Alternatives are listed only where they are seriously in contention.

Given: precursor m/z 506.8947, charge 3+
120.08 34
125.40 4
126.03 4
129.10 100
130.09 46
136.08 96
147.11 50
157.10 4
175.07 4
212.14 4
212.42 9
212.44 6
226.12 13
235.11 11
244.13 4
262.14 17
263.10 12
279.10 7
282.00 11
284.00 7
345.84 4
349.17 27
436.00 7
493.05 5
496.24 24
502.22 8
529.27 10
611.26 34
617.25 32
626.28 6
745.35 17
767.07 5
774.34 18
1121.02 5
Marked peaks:
129.10 y1-H2O+
136.08 Imm-Y
147.11 y1+
130.09 y1-NH3+
120.08 Imm-F
611.26 y5+
617.25 b5+
349.17 y3+
496.24 y4+
774.34 y6+
262.14 y2+
745.35 b6+
263.10 int(DF)
235.11 int(FS)
529.27 int(REDK)
502.22 b4+
279.10 int(YD)
244.13 y2-H2O+
Assignment: TDREDKYDFSDK
Conf.: almost certain, 99%
Alternative assignments: none close
PTMs: none | Monoisotopic mass: 1517.6634 Da | Bonds covered: 8 of 11 | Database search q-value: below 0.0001 | Measured neutral mass: 1517.662 Da | Stretches of unproven order: T1-E4

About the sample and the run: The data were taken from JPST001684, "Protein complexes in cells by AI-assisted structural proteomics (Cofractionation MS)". This sample is of Bacillus subtilis subsp. subtilis str. 168 origin. Sample details: strain: 168. Proteolytic enzyme: trypsin. What were the spectra measured on? Q Exactive.